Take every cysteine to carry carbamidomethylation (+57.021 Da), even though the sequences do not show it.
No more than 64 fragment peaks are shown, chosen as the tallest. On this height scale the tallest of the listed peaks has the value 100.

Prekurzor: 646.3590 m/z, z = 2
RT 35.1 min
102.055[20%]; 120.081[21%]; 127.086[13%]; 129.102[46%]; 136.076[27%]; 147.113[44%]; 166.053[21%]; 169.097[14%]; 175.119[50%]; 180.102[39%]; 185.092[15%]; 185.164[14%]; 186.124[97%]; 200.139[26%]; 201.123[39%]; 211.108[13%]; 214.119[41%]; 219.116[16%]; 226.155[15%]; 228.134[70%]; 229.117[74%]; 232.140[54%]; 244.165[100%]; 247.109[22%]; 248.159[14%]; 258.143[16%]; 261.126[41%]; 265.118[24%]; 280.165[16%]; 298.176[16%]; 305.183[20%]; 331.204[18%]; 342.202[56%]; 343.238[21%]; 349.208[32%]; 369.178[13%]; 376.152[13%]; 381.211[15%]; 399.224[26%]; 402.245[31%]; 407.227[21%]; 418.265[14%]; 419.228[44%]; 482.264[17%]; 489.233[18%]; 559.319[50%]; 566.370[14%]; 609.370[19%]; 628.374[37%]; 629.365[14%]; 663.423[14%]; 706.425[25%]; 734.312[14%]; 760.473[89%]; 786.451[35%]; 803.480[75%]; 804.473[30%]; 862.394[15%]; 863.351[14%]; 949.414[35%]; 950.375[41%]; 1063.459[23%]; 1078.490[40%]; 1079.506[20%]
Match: VEIM[+15.9949]PPPPK[+43.0058]PK
Estimated probability: 0.90
Formula: C59H98N14O16S
Intensity explained: 31%
Backbone bonds with an ion: 7 of 10
Species: Homo sapiens
Neutral mass: 1290.703 Da
Order not shown by the fragments: V1-E2, P7-K9
Peak identities:
| m/z | ion |
|---|---|
| 147.113 | y1 +K |
| 244.165 | y2 +P |
| 609.370 | y5 +PPK[+43.0058] |
| 706.425 | y6 +P |
| 803.480 | y7 +P |
| 402.245 | y7^2 |
| 229.117 | b2 +VE |
| 342.202 | b3 +I |
| 489.233 | b4 +M[+15.9949] |
| 129.102 | y1-H2O |
| 226.155 | y2-H2O |
| 786.451 | y7-NH3 |
| 211.108 | b2-H2O |
| 201.123 | a2 |
| 102.055 | imm E |

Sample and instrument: Organism of origin: Homo sapiens. The protease here was trypsin. Instrument: Q Exactive HF; fragmentation: HCD.